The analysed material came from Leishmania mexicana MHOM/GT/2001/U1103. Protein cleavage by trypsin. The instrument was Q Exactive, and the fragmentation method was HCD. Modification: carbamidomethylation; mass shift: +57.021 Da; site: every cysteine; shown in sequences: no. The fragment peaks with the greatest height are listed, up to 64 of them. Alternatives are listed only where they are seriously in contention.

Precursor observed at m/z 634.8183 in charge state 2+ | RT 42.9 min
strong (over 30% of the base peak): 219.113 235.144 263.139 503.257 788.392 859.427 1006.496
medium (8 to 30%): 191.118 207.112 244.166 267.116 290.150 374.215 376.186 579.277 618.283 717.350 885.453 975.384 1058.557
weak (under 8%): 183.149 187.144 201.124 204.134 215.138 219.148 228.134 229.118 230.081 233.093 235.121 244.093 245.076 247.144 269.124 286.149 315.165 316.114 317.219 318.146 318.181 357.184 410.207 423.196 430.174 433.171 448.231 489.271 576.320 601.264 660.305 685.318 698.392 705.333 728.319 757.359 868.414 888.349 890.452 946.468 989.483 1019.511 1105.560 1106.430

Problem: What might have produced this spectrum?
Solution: YVFAAVDEAQR (0.99)

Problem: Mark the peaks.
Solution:
374.215	y3
503.257	y4
618.283	y5
717.350	y6
788.392	y7
859.427	y8
1006.496	y9
1105.560	y10
263.139	b2
410.207	b3
286.149	y2-NH3
357.184	y3-NH3
235.144	a2
191.118	internal FA-CO
219.113	internal FA
219.148	internal VF-CO
245.076	internal DE
247.144	internal VF
290.150	internal FAA
316.114	internal DEA
318.181	internal VFA

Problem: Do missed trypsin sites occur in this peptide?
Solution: The peptide contains none.

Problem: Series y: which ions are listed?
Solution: y3, y4, y5, y6, y7, y8, y9 and y10.

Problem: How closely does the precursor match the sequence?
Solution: Against the calculated m/z of 634.8171, the error is +1.8 ppm.